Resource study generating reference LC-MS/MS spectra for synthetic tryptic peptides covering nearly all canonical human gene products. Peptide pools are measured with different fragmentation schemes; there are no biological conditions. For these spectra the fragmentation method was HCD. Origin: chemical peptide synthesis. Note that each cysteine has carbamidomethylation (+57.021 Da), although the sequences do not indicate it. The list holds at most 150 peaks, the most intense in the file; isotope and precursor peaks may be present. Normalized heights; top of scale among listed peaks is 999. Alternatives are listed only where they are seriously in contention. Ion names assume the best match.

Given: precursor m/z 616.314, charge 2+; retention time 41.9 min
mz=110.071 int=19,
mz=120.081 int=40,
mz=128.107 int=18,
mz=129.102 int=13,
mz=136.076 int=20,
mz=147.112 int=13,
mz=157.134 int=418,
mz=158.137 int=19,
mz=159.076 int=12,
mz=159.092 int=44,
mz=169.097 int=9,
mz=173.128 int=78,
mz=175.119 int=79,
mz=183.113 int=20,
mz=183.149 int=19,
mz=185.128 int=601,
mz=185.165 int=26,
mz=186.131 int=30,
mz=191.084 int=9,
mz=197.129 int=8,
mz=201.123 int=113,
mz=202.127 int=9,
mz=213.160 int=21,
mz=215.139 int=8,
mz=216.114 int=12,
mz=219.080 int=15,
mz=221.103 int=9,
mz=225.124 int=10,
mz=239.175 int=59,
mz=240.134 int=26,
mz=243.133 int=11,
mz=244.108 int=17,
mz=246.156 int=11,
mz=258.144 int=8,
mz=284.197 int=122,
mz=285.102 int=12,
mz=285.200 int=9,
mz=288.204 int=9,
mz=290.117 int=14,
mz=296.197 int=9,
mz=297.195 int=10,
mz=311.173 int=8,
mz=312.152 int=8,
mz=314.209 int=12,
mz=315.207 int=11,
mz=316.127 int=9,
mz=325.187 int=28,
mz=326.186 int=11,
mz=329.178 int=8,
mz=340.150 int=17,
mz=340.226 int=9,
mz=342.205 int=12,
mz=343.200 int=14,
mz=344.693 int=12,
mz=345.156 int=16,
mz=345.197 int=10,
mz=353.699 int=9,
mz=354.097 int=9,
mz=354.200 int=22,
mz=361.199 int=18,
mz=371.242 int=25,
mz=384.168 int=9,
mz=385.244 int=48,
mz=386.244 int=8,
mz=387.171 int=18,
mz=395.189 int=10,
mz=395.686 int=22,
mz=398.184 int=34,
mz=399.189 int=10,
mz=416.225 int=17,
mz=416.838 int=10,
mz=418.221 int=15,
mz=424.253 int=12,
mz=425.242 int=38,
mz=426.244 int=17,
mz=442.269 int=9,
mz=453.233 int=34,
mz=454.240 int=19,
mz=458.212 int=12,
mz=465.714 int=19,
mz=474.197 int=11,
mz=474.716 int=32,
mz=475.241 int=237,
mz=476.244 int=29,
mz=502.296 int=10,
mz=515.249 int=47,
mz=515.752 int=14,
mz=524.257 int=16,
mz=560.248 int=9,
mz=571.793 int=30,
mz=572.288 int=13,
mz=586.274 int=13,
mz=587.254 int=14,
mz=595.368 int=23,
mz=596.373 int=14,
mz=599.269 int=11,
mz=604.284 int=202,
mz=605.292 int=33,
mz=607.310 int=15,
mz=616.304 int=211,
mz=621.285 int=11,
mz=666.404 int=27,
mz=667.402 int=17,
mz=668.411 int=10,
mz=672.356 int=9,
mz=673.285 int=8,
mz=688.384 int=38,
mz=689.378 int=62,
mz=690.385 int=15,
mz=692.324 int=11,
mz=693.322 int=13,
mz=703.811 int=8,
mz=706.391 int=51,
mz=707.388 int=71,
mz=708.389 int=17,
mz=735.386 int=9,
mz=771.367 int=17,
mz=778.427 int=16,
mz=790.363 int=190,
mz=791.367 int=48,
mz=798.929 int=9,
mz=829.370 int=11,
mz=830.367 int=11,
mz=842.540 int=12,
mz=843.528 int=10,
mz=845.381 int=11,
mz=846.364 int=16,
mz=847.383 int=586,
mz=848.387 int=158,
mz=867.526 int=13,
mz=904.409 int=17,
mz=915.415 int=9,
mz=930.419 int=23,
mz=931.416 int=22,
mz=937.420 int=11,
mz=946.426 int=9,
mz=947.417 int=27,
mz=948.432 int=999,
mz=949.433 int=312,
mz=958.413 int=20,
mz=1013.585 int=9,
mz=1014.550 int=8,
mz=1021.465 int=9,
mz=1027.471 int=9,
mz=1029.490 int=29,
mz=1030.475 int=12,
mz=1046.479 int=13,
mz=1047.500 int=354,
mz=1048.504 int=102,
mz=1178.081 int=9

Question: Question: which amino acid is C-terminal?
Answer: Arginine, R.

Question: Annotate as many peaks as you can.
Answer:
- 175.119: y1
- 361.199: y2
- 418.221: y3
- 475.241: y4
- 604.284: y5
- 790.363: y6
- 395.686: y6++
- 847.383: y7
- 948.432: y8
- 474.716: y8++
- 1047.500: y9
- 524.257: y9++
- 185.128: b2
- 284.197: b3
- 385.244: b4
- 442.269: b5
- 458.212: y4-NH3
- 586.274: y5-H2O
- 587.254: y5-NH3
- 387.171: y6-NH3++
- 829.370: y7-H2O
- 930.419: y8-H2O
- 465.714: y8-H2O++
- 1029.490: y9-H2O
- 1030.475: y9-NH3
- 515.249: y9-H2O++
- 571.793: y10-H2O++
- 424.253: b5-H2O
- 157.134: a2
- 607.310: parent-H2O++
- 159.076: TG internal
- 173.128: VT-CO internal
- 183.113: VT-H2O internal
- 185.165: LV-CO internal
- 201.123: VT internal
- 213.160: LV internal
- 216.114: GW-CO internal
- 240.134: VTG-H2O internal
- 244.108: GW internal
- 258.144: VTG internal
- 296.197: LVT-H2O internal
- 314.209: LVT internal
- 316.127: WE internal
- 345.156: TGW internal
- 474.197: TGWE internal
- 159.092: imm W
- 158.137: a2 isotope
- 186.131: b2 isotope
- 202.127: VT internal isotope
- 285.200: b3 isotope
- 386.244: b4 isotope
- 476.244: y4 isotope
- 515.752: y9-H2O++ isotope
- 605.292: y5 isotope
- 791.367: y6 isotope
- 830.367: y7-H2O isotope
- 848.387: y7 isotope
- 931.416: y8-H2O isotope
- 949.433: y8 isotope
- 1048.504: y9 isotope

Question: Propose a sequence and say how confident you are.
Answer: ALVTGWEGGWR, 99%

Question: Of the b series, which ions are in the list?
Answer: b2, b3, b4 and b5.

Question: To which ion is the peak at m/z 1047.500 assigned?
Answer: The peak at m/z 1047.500 is y9: the last 9 residues (VTGWEGGWR), charge 1+.

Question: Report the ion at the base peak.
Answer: m/z 948.432 is assigned as y8, that is, the last 8 residues (TGWEGGWR), charge 1+.